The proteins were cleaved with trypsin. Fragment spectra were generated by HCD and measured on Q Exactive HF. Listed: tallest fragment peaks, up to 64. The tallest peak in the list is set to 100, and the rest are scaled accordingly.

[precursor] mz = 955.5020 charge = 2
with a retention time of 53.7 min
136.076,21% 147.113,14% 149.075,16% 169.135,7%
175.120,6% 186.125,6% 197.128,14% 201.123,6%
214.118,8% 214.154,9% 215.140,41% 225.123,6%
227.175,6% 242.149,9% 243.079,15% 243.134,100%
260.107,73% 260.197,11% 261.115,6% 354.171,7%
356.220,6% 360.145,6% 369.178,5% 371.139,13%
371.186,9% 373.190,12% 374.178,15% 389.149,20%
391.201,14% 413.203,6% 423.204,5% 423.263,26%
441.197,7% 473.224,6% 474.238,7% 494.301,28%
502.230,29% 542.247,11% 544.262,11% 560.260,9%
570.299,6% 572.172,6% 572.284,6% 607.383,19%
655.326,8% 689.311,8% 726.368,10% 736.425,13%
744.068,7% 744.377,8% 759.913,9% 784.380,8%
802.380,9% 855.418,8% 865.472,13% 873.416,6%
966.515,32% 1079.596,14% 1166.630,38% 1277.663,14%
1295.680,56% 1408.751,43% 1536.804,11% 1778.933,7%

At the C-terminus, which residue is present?
Lysine [K].

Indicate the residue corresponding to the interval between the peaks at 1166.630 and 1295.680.
The two peaks differ by 129.050; this matches glutamate (E), residue mass 129.043.

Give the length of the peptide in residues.
The peptide is 16 residues long.

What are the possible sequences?
LEMQIESLTEELAYLK
Confidence: 90%
Runners-up: none close

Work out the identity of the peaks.
immonium Y at 136.076, y1 at 147.113, internal-SL at 201.123, internal-QI-CO at 214.154, a2 at 215.140, b2-H2O at 225.123, internal-QI at 242.149, b2 at 243.134, internal-MQ at 260.107, y2 at 260.197, internal-EMQ-H2O at 371.139, internal-MQI at 373.190, b3 at 374.178, internal-EMQ at 389.149, y3 at 423.263, internal-LTEE at 473.224, a4 at 474.238, y4 at 494.301, b4 at 502.230, y5 at 607.383, y6 at 736.425, y13-H2O²⁺ at 759.913, y7 at 865.472, y8 at 966.515, y9 at 1079.596, y10 at 1166.630, y11-H2O at 1277.663, y11 at 1295.680, y12 at 1408.751, y13 at 1536.804

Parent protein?
Keratin, type I cytoskeletal 10 (KRT10, P13645, Homo sapiens), residues 269 to 284.

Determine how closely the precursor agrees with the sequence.
The calculated m/z comes out at 955.4950, for an error of +7.3 ppm.